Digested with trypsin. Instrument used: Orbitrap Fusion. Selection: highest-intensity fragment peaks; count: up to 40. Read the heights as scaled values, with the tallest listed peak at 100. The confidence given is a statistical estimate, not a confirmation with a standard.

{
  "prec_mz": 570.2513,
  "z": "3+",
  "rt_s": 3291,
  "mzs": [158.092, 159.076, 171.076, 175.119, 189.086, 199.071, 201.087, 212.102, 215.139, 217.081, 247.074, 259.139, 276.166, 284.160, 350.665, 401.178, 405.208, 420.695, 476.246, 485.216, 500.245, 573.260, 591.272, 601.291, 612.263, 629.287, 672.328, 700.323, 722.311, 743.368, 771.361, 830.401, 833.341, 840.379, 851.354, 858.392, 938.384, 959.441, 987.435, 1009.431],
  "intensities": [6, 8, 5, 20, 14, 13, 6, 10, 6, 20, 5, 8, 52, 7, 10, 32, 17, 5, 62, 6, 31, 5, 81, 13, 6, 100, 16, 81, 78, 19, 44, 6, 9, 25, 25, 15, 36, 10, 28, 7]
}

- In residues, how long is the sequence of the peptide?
  Peptide length = 15 residues.

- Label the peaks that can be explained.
  175.119 [y1]; 276.166 [y2]; 405.208 [y3]; 476.246 [y4]; 591.272 [y5]; 722.311 [y6]; 851.354 [y7]; 938.384 [y8]; 1009.431 [y9]; 401.178 [b3]; 500.245 [b4]; 629.287 [b5]; 700.323 [b6]; 350.665 [b6^2]; 771.361 [b7]; 858.392 [b8]; 987.435 [b9]; 158.092 [y1-NH3]; 259.139 [y2-NH3]; 573.260 [y5-H2O]; 833.341 [y7-H2O]; 612.263 [b5-NH3]; 840.379 [b8-H2O]; 420.695 [b8-H2O^2]; 485.216 [b9-H2O^2]; 601.291 [a5]; 672.328 [a6]; 743.368 [a7]; 830.401 [a8]; 959.441 [a9]; 159.076 [int(AS)]; 189.086 [int(SE-CO)]; 199.071 [int(SE-H2O)]; 201.087 [int(EA)]; 217.081 [int(SE)]; 247.074 [int(MD)]

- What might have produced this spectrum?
  REDVEAASEMDAETR, very high, 99%

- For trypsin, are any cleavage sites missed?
  The number of missed sites is 1: after R1.

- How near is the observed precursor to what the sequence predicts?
  Error in ppm: -2.9 (calculated m/z 570.2529).

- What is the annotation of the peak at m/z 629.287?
  The ion b5 gives the peak at m/z 629.287; it corresponds to the first 5 residues (REDVE), charge 1+.